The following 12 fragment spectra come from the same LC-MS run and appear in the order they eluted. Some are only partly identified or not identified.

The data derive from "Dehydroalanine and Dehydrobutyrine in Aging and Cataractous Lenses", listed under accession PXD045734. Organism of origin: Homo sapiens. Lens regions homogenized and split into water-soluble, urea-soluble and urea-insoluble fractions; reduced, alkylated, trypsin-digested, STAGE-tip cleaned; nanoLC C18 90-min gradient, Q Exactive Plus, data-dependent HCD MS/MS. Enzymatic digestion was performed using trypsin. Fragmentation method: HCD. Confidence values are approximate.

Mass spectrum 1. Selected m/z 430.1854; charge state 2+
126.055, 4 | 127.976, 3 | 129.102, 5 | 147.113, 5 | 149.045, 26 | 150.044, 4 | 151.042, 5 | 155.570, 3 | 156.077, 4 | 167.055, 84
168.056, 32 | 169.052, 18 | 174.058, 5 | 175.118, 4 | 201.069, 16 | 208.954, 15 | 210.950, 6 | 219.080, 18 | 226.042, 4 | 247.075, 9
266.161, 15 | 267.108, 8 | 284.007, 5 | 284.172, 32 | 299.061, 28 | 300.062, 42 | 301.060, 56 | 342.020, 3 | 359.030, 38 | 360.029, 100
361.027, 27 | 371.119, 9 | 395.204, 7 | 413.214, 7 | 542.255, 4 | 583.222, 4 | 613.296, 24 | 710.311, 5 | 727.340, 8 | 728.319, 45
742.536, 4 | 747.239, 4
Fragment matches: 147.113: y1 | 284.172: y2 | 413.214: y3 | 542.255: y4 | 613.296: y5 | 728.319: y6 | 247.075: b2 | 129.102: y1-H2O | 266.161: y2-H2O | 395.204: y3-H2O | 710.311: y6-H2O | 219.080: a2
Candidates, best first:
* MDAQ(+0.98)EHK, 99%
Theoretical neutral mass: 858.3542 Da; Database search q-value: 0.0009; Protein: Beta-crystallin B1 (CRYBB1, P53674); Species: Homo sapiens; Neutral mass: 858.356 Da; Order taken from the database: none

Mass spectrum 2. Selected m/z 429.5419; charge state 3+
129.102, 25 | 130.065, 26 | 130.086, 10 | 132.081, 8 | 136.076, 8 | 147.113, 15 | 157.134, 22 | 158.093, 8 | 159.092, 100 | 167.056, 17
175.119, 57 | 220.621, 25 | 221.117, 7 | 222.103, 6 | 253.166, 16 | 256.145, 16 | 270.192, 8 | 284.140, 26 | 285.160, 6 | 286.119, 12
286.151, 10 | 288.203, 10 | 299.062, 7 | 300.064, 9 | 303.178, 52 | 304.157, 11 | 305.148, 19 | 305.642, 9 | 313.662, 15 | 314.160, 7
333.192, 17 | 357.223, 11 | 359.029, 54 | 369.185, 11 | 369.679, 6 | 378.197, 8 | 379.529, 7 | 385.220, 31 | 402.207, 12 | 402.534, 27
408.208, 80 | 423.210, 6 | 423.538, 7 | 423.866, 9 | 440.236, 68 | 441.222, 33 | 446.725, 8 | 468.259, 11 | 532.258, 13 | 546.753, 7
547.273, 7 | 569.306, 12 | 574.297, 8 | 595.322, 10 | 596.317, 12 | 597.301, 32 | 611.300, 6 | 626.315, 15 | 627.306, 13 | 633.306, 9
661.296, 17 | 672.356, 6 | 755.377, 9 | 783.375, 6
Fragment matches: 175.119: y1 | 303.178: y2 | 440.236: y3 | 220.621: y3²⁺ | 626.315: y4 | 313.662: y4²⁺ | 270.192: b2 | 385.220: b3 | 532.258: b4 | 661.296: b5 | 158.093: y1-NH3 | 286.151: y2-NH3 | 423.210: y3-NH3 | 305.148: y4-NH3²⁺ | 253.166: b2-NH3 | 468.259: b4-CH4SO | 597.301: b5-CH4SO | 783.375: b6-CH4SO | 357.223: a3 | 633.306: a5 | 408.208: prec-CH4SO³⁺ | 423.538: prec-H2O³⁺ | 423.866: prec-NH3³⁺ | 159.092: Imm-W
Candidates, best first:
* IRDM(+15.99)Q(+0.98)WHQR, 90%
Theoretical neutral mass: 1285.5986 Da; Protein: Beta-crystallin B2 (CRYBB2, P43320); Species: Homo sapiens; Neutral mass: 1285.604 Da; Order taken from the database: I1-R2

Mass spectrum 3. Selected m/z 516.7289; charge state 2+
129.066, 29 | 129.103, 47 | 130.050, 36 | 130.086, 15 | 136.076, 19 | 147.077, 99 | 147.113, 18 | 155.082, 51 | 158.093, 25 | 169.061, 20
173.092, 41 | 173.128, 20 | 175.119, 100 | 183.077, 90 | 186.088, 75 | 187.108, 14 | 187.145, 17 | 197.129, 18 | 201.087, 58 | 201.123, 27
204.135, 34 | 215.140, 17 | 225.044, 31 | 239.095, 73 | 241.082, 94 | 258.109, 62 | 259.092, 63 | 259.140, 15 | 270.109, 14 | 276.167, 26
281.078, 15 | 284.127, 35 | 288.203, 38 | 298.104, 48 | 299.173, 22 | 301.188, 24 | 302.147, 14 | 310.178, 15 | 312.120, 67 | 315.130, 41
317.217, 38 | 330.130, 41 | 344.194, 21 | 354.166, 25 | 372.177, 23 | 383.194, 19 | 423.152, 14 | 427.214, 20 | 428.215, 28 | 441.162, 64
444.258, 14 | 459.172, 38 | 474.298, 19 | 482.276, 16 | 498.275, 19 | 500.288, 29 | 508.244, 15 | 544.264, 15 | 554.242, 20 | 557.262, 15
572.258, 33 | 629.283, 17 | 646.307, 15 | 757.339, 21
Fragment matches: 147.077: y2 | 646.307: y7 | 201.087: b2 | 757.339: b8 | 129.066: y2-H2O | 258.109: y3-H2O | 557.262: y6-H2O | 183.077: b2-H2O | 173.092: a2
Candidates, best first:
* EAADAIDAEGA, 65%
Neutral mass: 1031.443 Da

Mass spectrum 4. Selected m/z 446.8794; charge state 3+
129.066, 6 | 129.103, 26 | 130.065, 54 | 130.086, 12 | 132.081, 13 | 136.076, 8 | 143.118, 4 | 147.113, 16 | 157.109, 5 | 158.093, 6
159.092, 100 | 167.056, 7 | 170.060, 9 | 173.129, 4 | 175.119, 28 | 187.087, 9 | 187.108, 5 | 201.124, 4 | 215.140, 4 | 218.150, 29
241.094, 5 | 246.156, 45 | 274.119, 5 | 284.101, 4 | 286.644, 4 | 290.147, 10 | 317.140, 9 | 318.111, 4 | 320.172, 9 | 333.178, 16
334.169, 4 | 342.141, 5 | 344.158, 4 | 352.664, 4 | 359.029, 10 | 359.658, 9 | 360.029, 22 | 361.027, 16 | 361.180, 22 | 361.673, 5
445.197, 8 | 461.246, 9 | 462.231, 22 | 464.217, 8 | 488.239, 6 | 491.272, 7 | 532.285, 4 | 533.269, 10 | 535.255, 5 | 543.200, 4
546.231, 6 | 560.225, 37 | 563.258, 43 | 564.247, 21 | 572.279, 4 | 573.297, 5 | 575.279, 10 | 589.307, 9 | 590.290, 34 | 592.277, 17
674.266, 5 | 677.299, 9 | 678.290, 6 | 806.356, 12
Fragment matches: 175.119: y1 | 246.156: y2 | 361.180: y3 | 462.231: y4 | 533.269: y5 | 590.290: y6 | 320.172: b2 | 563.258: b4 | 806.356: b6 | 157.109: y1-H2O | 158.093: y1-NH3 | 344.158: y3-NH3 | 572.279: y6-H2O | 286.644: y6-H2O²⁺ | 546.231: b4-NH3 | 129.066: GA internal | 136.076: Imm-Y | 159.092: Imm-W
Candidates, best first:
* RYQDWGATN(+0.98)AR, 99%
Theoretical neutral mass: 1337.6113 Da; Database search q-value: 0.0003; Protein: Gamma-crystallin D (CRYGD, P07320); Species: Homo sapiens; Neutral mass: 1337.616 Da; Order taken from the database: R1-Y2, Q3-D4

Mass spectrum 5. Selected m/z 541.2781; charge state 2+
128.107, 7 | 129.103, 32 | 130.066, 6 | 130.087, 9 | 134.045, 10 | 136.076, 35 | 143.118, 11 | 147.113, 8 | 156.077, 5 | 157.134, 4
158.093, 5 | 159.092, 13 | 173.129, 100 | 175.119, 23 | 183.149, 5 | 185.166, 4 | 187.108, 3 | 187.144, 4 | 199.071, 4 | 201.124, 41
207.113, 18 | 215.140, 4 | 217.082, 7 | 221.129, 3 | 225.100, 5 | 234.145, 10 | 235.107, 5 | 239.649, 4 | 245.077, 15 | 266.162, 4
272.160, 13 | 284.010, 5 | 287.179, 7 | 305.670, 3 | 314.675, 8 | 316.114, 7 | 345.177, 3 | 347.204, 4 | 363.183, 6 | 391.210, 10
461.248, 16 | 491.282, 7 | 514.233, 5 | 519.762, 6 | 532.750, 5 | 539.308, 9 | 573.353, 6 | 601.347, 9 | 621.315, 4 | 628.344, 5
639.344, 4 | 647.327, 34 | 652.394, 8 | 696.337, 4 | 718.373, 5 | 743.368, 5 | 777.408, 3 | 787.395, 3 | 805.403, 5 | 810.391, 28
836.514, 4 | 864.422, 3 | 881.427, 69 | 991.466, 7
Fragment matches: 175.119: y1 | 347.204: y3 | 461.248: y4 | 647.327: y5 | 810.391: y6 | 881.427: y7 | 201.124: b2 | 272.160: b3 | 158.093: y1-NH3 | 173.129: a2 | 207.113: AY-CO internal | 235.107: AY internal | 136.076: Imm-Y | 159.092: Imm-W
Candidates, best first:
* SIAYWNATR, 99%
Theoretical neutral mass: 1080.5352 Da; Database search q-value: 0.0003; Protein: Lens fiber membrane intrinsic protein (LIM2, P55344); Species: Homo sapiens; Neutral mass: 1080.542 Da; Peptide ends: one end was not made by the enzyme; Order taken from the database: S1-I2, A7-T8

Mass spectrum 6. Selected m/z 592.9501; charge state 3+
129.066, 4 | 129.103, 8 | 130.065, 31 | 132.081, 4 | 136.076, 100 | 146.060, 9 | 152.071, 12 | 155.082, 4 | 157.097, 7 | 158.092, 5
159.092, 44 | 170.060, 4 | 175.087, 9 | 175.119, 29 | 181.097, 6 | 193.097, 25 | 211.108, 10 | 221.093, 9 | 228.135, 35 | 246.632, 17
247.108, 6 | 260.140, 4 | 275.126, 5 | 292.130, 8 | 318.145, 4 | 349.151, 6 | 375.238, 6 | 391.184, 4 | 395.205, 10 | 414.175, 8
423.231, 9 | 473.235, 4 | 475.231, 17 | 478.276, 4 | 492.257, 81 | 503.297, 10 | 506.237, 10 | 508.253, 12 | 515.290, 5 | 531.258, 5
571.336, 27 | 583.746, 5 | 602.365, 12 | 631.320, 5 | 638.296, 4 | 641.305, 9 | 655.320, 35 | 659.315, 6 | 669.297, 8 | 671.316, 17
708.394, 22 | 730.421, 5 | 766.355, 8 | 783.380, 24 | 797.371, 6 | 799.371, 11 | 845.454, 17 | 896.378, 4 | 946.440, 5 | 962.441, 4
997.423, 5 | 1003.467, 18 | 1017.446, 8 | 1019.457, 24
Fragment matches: -
Candidates, best first: no reliable match
Neutral mass: 1775.828 Da

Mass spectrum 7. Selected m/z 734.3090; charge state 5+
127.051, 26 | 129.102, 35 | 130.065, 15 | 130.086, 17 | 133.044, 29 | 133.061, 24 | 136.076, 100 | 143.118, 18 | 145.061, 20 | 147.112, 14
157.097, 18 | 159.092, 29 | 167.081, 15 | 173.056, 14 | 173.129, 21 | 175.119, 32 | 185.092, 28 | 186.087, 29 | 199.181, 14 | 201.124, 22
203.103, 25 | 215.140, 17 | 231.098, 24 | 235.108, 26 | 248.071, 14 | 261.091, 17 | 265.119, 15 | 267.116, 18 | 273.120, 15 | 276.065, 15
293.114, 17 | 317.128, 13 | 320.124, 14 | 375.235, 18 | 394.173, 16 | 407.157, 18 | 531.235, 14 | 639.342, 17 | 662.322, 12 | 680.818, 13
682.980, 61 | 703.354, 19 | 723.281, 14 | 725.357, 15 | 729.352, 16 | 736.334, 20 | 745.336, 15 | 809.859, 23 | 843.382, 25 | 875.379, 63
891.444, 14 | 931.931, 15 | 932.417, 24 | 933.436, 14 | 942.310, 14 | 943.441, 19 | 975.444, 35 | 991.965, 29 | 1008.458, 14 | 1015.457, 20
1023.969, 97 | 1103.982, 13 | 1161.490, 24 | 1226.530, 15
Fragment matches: 147.112: y1 | 394.173: y3 | 531.235: y4 | 680.818: y10²⁺ | 745.336: y11²⁺ | 809.859: y12²⁺ | 875.379: y13²⁺ | 931.931: y14²⁺ | 975.444: y15²⁺ | 1023.969: y16²⁺ | 682.980: y16³⁺ | 1103.982: y17²⁺ | 736.334: y17³⁺ | 1161.490: y18²⁺ | 173.056: b2 | 320.124: b3 | 407.157: b4 | 723.281: b7 | 129.102: y1-H2O | 130.086: y1-NH3 | 843.382: y13-CH4SO²⁺ | 943.441: y15-CH4SO²⁺ | 991.965: y16-CH4SO²⁺ | 1015.457: y16-NH3²⁺ | 145.061: a2 | 157.097: PS-CO internal | 167.081: PS-H2O internal | 173.129: SI-CO internal | 185.092: PS internal | 186.087: GQ internal | 201.124: SI internal | 203.103: TT internal | 231.098: ET internal | 235.108: FS internal | 248.071: SC(+57.02) internal | 261.091: ME internal | 265.119: YE-CO internal | 273.120: SGQ internal | 276.065: DC(+57.02) internal | 293.114: YE internal | 317.128: GQM internal | 133.044: Imm-C(cam) | 136.076: Imm-Y
Candidates, best first:
* GDFSGQMYETTEDC(+57.02)PSIMEQ(+0.98)FHM(+15.99)REIHSC(+57.02)K, 85%
* GDFSGQMYETTEDC(+57.02)PSIMEQ(+0.98)FH(+15.99)MREIHSC(+57.02)K, 10%
The fragments leave the site open.
Theoretical neutral mass: 3666.4830 Da; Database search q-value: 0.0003; Protein: Gamma-crystallin S (CRYGS, P22914); Species: Homo sapiens; Neutral mass: 3666.509 Da; Order taken from the database: G1-D2, G5-M7, Y8-E12, F21-I26, S28-C29

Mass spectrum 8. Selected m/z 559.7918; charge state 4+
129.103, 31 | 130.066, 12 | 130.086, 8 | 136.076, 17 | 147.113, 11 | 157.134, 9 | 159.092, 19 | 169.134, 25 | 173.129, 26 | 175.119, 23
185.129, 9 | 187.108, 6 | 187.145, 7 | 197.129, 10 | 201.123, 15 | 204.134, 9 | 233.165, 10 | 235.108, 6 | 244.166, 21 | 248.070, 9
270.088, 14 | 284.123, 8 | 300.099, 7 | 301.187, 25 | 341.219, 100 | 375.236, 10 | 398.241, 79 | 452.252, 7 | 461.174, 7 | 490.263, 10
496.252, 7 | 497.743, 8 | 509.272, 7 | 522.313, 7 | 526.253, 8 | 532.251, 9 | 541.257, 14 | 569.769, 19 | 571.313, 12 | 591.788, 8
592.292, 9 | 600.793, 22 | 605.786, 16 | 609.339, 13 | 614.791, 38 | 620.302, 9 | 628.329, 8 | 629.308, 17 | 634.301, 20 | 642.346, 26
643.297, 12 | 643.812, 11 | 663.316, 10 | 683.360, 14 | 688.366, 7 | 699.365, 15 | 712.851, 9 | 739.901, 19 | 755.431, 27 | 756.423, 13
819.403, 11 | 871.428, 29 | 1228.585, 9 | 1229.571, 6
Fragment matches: 147.113: y1 | 244.166: y2 | 341.219: y3 | 628.329: y5 | 699.365: y6 | 497.743: b8²⁺ | 541.257: b9²⁺ | 1228.585: b10 | 614.791: b10²⁺ | 663.316: b11²⁺ | 712.851: b12²⁺ | 129.103: y1-H2O | 130.086: y1-NH3 | 509.272: y4-H2O | 532.251: b9-H2O²⁺ | 605.786: b10-H2O²⁺ | 159.092: Imm-W
Candidates, best first:
* DKQWHLEGSFPVLATE(+57.02)PPK, 20%
* (+57.02)-DKQWHLEGSFPVLATEPPK, 15%
* DK(+57.02)QWHLEGSFPVLATEPPK, 10%
* DKQWH(+57.02)LEGSFPVLATEPPK, 10%
The fragments leave the site open.
Neutral mass: 2235.138 Da

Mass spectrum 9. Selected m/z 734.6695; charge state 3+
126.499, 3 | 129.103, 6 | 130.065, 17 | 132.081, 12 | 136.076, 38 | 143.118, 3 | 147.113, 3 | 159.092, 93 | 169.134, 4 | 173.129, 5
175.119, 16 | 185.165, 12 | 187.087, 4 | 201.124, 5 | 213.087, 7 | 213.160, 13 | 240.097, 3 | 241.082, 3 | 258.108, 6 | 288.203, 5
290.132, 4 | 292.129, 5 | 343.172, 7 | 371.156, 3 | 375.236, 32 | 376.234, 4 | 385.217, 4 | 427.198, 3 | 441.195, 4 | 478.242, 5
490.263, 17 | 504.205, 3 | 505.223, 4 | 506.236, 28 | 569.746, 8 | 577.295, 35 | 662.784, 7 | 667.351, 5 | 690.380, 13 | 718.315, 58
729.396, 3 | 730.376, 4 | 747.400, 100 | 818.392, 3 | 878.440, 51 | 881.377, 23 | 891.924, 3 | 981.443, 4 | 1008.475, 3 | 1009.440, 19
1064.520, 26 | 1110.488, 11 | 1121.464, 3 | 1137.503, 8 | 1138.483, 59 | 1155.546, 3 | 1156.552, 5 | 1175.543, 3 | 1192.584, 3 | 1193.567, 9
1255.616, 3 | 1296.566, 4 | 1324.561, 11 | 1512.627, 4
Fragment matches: 175.119: y1 | 288.203: y2 | 375.236: y3 | 490.263: y4 | 577.295: y5 | 690.380: y6 | 747.400: y7 | 878.440: y8 | 1064.520: y9 | 1193.567: y10 | 343.172: b3 | 506.236: b4 | 718.315: b6 | 881.377: b7 | 441.195: b7²⁺ | 1009.440: b8 | 505.223: b8²⁺ | 1138.483: b9 | 569.746: b9²⁺ | 1324.561: b10 | 662.784: b10²⁺ | 1512.627: b12 | 729.396: y7-H2O | 730.376: y7-NH3 | 1175.543: y10-H2O | 1121.464: b9-NH3 | 478.242: a4 | 981.443: a8 | 1110.488: a9 | 1296.566: a10 | 173.129: LS-CO internal | 201.124: LS internal | 213.087: PD internal | 258.108: QQ(+0.98) internal | 292.129: YQ internal | 136.076: Imm-Y | 159.092: Imm-W
Candidates, best first:
* RGEYPDYQQ(+0.98)WMGLSDSIR, 99%
Theoretical neutral mass: 2200.9848 Da; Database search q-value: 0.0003; Neutral mass: 2200.987 Da; Order taken from the database: R1-E3, P5-D6

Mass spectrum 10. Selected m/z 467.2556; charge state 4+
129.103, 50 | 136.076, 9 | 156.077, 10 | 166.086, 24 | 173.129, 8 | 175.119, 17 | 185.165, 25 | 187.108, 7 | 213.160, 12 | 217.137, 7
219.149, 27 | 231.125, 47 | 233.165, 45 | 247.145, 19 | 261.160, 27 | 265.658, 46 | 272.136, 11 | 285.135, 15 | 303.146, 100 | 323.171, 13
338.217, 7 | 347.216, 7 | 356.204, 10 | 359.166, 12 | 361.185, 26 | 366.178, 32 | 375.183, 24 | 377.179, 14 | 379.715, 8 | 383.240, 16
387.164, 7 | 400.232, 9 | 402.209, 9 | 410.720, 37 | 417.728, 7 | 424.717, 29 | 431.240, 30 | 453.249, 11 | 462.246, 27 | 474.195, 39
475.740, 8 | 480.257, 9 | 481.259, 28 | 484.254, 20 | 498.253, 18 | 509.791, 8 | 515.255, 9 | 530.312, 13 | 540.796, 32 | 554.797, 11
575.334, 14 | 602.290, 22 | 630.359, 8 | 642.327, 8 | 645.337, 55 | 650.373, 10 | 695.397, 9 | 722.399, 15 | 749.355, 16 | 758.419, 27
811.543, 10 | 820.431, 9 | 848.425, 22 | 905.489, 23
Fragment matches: -
Candidates, best first: no confident match
Neutral mass: 1864.993 Da

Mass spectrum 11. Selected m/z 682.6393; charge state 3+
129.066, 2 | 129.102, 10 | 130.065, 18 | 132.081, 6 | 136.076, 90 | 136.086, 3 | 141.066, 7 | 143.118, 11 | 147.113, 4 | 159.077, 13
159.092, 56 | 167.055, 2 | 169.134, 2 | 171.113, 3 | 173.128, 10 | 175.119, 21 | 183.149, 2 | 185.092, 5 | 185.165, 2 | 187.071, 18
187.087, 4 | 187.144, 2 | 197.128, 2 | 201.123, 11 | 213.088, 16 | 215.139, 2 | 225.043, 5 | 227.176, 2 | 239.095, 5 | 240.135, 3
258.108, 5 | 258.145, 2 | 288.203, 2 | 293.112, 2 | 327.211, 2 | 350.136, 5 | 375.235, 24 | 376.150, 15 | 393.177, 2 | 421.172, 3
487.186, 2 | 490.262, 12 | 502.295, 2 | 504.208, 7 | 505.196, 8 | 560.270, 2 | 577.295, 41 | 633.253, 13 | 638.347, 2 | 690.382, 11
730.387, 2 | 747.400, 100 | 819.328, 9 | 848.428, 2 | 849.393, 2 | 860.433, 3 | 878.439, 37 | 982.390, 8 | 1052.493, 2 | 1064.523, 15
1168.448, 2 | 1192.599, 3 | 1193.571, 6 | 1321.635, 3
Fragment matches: 175.119: y1 | 288.203: y2 | 375.235: y3 | 490.262: y4 | 577.295: y5 | 690.382: y6 | 747.400: y7 | 878.439: y8 | 1064.523: y9 | 1193.571: y10 | 1321.635: y11 | 187.071: b2 | 350.136: b3 | 982.390: b8 | 1168.448: b9 | 560.270: y5-NH3 | 860.433: y8-H2O | 159.077: a2 | 143.118: GL-CO internal | 171.113: GL internal | 173.128: LS-CO internal | 185.092: PD-CO internal | 201.123: LS internal | 213.088: PD internal | 240.135: GLS-H2O internal | 258.108: QQ(+0.98) internal | 258.145: GLS internal | 293.112: EY internal | 376.150: YPD internal | 421.172: YQQ(+0.98) internal | 504.208: PDYQ internal | 505.196: EYPD internal | 633.253: PDYQQ(+0.98) internal | 819.328: PDYQQ(+0.98)W internal | 136.076: Imm-Y | 159.092: Imm-W
Candidates, best first:
* GEYPDYQQ(+0.98)WMGLSDSIR, 80%
* GEYPDYQ(+0.98)QWMGLSDSIR, 20%
The fragments leave the site open.
Neutral mass: 2044.896 Da

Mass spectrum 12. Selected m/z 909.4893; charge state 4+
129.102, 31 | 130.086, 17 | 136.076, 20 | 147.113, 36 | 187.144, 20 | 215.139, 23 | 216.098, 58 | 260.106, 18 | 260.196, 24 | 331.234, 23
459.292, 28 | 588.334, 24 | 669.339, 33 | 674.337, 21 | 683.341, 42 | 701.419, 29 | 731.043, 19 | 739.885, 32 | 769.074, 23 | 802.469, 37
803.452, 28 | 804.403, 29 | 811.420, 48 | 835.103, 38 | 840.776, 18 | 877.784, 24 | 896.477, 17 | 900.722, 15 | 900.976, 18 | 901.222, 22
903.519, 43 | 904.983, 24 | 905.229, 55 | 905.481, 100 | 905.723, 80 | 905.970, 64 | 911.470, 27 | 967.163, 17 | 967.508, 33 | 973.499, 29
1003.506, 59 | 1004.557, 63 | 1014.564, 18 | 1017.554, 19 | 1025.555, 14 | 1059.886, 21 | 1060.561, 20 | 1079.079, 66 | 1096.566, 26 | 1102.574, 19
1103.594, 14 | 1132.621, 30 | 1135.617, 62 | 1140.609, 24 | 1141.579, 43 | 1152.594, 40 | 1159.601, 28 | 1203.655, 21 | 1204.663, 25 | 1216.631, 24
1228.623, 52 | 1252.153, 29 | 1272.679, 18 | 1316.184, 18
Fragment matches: 147.113: y1 | 260.196: y2 | 331.234: y3 | 459.292: y4 | 588.334: y5 | 701.419: y6 | 802.469: y7 | 903.519: y8 | 1004.557: y9 | 1132.621: y10 | 1203.655: y11 | 1014.564: y18²⁺ | 1079.079: y19²⁺ | 1135.617: y20²⁺ | 1059.886: y28³⁺ | 1140.609: y30³⁺ | 216.098: b2 | 1141.579: b10 | 1228.623: b11 | 683.341: b12²⁺ | 739.885: b13²⁺ | 804.403: b14²⁺ | 731.043: b19³⁺ | 1152.594: b20²⁺ | 1216.631: b21²⁺ | 811.420: b21³⁺ | 1252.153: b22²⁺ | 835.103: b22³⁺ | 1316.184: b23²⁺ | 877.784: b23³⁺ | 911.470: b24³⁺ | 129.102: y1-H2O | 130.086: y1-NH3 | 674.337: b12-H2O²⁺ | 973.499: b17-NH3²⁺ | 904.983: prec-H2O⁴⁺ | 905.229: prec-NH3⁴⁺ | 187.144: TL-CO internal | 215.139: TL internal | 905.481: prec-NH3⁴⁺ M+1 | 905.723: prec-NH3⁴⁺ M+2 | 905.970: prec-NH3⁴⁺ M+3 | 1204.663: y11 M+1
Candidates, best first:
* SQLEEGREVLSHLQ(+0.98)AQRVELQAQTTTLEQAIK, 98%
Theoretical neutral mass: 3633.8962 Da; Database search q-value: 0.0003; Protein: Filensin (BFSP1, Q12934); Species: Homo sapiens; Neutral mass: 3633.928 Da; Order taken from the database: S1-Q2, L3-E4, E5-L10, A15-E19